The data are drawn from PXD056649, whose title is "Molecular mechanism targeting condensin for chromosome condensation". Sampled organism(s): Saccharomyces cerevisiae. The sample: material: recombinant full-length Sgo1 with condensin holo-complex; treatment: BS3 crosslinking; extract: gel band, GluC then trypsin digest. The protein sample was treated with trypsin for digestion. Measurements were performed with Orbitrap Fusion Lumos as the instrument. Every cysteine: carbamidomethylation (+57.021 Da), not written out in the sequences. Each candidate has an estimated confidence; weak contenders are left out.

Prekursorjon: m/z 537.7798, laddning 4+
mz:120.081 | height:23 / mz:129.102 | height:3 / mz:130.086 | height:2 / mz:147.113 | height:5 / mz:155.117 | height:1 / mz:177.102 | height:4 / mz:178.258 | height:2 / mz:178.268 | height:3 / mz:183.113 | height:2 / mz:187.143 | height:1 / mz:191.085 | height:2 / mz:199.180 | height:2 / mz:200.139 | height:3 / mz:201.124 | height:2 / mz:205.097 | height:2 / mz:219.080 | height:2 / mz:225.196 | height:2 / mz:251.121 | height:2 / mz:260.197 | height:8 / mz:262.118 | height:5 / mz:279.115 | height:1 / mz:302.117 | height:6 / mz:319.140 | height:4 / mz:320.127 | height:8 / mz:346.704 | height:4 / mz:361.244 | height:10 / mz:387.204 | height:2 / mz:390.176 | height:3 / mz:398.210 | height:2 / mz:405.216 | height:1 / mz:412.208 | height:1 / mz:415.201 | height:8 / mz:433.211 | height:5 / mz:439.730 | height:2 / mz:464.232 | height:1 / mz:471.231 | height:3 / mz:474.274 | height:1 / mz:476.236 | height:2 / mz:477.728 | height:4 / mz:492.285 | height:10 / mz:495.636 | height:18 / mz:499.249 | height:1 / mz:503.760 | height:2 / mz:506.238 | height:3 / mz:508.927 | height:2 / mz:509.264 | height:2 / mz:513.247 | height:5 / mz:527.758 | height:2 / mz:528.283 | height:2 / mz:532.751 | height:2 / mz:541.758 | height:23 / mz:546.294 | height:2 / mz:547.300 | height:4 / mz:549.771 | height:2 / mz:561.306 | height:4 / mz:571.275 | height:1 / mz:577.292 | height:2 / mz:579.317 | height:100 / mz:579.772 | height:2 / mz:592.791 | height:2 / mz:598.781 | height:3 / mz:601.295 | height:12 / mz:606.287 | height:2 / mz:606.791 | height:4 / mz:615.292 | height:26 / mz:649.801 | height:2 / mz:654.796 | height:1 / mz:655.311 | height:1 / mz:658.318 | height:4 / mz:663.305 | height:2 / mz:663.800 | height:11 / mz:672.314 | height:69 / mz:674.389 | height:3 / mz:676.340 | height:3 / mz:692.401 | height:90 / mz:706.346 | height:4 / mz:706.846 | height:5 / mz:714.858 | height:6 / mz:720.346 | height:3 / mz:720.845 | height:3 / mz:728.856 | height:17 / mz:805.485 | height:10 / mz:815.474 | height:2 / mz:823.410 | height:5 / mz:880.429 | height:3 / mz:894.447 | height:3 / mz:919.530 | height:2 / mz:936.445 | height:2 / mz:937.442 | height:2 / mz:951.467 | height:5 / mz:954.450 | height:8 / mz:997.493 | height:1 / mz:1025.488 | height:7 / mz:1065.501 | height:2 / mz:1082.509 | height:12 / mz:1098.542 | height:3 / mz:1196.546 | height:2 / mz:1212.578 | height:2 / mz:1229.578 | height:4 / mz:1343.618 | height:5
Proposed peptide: KRFDEFMAGFNIISMTLK
Posterior probability: 99%
Close rivals: -
Modifications: none
Elemental formula: C98H154N24O26S2
Calculated mass: 2147.0908 Da
Bonds covered: 14 of 17
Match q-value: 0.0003
Protein: Structural maintenance of chromosomes protein 4 (SMC4, Q12267)
Taxon: Saccharomyces cerevisiae
Residues whose order the peaks leave open: K1-D4
Ions assigned: 120.081 (F immonium), 129.102 (y1-H2O), 130.086 (y1-NH3), 147.113 (y1), 177.102 (internal GF-CO), 183.113 (internal IS-H2O), 191.085 (internal SM-CO), 201.124 (internal IS), 205.097 (internal GF), 219.080 (internal SM), 251.121 (internal FM-CO), 260.197 (y2), 262.118 (internal FN), 279.115 (internal FM), 302.117 (internal SMT-H2O), 319.140 (internal GFN), 320.127 (internal SMT), 346.704 (y6^2), 361.244 (y3), 390.176 (internal AGFN), 412.208 (b6^2), 433.211 (internal ISMT), 474.274 (y4-H2O), 477.728 (b7^2), 492.285 (y4), 513.247 (b8^2), 532.751 (b9-H2O^2), 541.758 (b9^2), 547.300 (b4), 561.306 (y5-H2O), 579.317 (y5), 606.287 (b10-H2O^2), 615.292 (b10^2), 663.305 (b11-H2O^2), 663.800 (b11-NH3^2), 672.314 (b11^2), 674.389 (y6-H2O), 676.340 (b5), 692.401 (y6), 720.346 (b12-NH3^2), 720.845 (b12-NH3^2 isotope), 728.856 (b12^2), 805.485 (y7), 823.410 (b6), 919.530 (y8), 936.445 (b7-H2O), 937.442 (b7-H2O isotope), 954.450 (b7), 997.493 (a8), 1025.488 (b8), 1082.509 (b9), 1229.578 (b10), 1343.618 (b11)